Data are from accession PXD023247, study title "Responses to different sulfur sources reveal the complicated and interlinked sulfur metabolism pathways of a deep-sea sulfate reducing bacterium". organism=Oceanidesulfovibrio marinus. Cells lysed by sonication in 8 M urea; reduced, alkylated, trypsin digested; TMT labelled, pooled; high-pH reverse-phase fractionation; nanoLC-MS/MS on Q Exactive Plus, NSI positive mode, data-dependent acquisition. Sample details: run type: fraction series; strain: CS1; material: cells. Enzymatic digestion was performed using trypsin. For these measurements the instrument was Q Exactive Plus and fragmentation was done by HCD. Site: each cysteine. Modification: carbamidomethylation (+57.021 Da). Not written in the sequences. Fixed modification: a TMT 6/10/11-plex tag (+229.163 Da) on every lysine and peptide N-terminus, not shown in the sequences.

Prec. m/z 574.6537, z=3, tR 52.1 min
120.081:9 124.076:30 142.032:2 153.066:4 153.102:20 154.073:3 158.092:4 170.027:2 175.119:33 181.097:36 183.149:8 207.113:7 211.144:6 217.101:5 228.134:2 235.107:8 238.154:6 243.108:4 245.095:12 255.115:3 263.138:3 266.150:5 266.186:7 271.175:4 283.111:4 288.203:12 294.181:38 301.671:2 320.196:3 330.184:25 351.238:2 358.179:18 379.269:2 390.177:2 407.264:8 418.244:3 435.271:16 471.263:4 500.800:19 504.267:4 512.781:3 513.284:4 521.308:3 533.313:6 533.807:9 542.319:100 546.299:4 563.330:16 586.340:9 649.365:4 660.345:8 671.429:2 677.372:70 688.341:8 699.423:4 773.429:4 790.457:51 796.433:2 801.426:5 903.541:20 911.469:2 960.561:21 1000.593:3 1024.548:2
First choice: LENLPTNEFFLR
P(correct): 90%
Close rivals: none
Monoisotopic mass: 1720.9351 Da | Precursor mass error: +2.4 ppm | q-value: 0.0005 | Protein match: ABC transporter ATP-binding protein (DQK91_04925, A0A6P1ZK92) | Location: 545-556 | Organism: Oceanidesulfovibrio marinus | Stretches of unproven order: L1-N3, P5-F9
Identified fragments: immonium F = 120.081, y1-NH3 = 158.092, y1 = 175.119, y2-NH3 = 271.175, y2 = 288.203, y3-NH3 = 418.244, y3 = 435.271, b3 = 586.340, a4 = 671.429, b4 = 699.423